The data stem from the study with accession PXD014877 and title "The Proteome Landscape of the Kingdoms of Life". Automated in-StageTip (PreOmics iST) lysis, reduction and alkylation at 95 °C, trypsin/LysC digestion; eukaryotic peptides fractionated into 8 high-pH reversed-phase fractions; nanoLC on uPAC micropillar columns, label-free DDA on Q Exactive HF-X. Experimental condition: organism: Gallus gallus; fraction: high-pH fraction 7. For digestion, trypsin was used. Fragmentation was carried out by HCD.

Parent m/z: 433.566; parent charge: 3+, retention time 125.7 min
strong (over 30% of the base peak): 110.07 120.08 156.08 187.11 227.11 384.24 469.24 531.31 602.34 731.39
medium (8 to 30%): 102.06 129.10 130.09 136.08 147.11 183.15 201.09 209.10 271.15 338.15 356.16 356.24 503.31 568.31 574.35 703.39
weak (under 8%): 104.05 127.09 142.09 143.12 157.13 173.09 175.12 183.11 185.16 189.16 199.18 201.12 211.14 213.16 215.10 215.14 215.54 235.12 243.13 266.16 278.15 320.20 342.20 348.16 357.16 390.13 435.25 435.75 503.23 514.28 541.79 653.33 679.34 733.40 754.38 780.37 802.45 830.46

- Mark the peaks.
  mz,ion
156.08,y1 +H
227.11,y2 +A
356.16,y3 +E
469.24,y4 +I
235.12,y4(2+)
568.31,y5 +V
271.15,b2 +RN
384.24,b3 +L
531.31,b4 +F
266.16,b4(2+)
602.34,b5 +A
731.39,b6 +E
830.46,b7 +V
209.10,y2-H2O
338.15,y3-H2O
679.34,y6-H2O
514.28,b4-NH3
356.24,a3
503.31,a4
574.35,a5
703.39,a6
173.09,int(AE-CO)
185.16,int(VI-CO)
201.09,int(AE)
213.16,int(VI)
215.14,int(IE-CO)
243.13,int(IE)
342.20,int(EVI)
102.06,Imm-E
110.07,Imm-H
120.08,Imm-F

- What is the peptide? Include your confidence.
  #1 RNLFAEVIEAH, 99%

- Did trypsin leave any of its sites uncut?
  The missed-cleavage count is 1, with no cut after R1.